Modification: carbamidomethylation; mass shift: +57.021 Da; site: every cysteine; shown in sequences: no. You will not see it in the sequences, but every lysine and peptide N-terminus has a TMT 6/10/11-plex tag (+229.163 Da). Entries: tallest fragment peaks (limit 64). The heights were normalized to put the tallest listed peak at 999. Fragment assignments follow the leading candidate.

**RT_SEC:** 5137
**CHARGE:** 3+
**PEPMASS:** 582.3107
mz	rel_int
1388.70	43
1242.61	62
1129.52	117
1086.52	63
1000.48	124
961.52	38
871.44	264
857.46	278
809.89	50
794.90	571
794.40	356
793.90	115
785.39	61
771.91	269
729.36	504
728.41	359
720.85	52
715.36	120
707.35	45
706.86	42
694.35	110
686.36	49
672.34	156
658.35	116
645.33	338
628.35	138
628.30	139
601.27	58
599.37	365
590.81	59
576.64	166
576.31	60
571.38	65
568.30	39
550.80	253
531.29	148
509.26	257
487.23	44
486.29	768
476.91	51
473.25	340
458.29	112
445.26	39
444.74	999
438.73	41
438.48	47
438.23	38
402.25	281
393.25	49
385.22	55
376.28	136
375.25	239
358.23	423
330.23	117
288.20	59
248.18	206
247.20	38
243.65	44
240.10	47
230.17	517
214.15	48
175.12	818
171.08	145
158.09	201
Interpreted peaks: 175.12 = y1, 288.20 = y2, 402.25 = y3, 531.29 = y4, 645.33 = y5, 444.74 = y7(2+), 509.26 = y8(2+), 694.35 = y11(2+), 358.23 = b1, 486.29 = b2, 599.37 = b3, 728.41 = b4, 857.46 = b5, 550.80 = b7(2+), 672.34 = b9(2+), 729.36 = b10(2+), 158.09 = y1-NH3, 385.22 = y3-NH3, 628.30 = y5-NH3, 871.44 = y7-NH3, 1000.48 = y8-NH3, 1129.52 = y9-NH3, 1242.61 = y10-NH3, 720.85 = b10-NH3(2+), 330.23 = a1, 458.29 = a2, 571.38 = a3, 576.31 = parent-H2O(3+), 576.64 = parent-NH3(3+), 487.23 = int(ESRN), 230.17 = whole tag
Top candidate: QQLEESRNENLR (0.99)
PTMs: only the fixed ones
Molecular formula: C68[13C]4H122N23[15N]O26
Monoisotopic mass: 1743.9067 Da
Precursor error: +2.1 ppm
Backbone bonds with an ion: 10 of 11
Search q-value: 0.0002
Protein: Centriole and centriolar satellite protein OFD1 (OFD1, O75665)
Protein positions: 456-467

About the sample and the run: Sample species: Homo sapiens. Recorded for this sample: material: lung tissue; clinical group: never-smoker lung adenocarcinoma without EGFR or ALK alteration; extract: tryptic peptides, high-pH reversed-phase fraction, global proteome; fraction: 10. Digestion protease: trypsin. How were the spectra acquired? On Q Exactive, using HCD.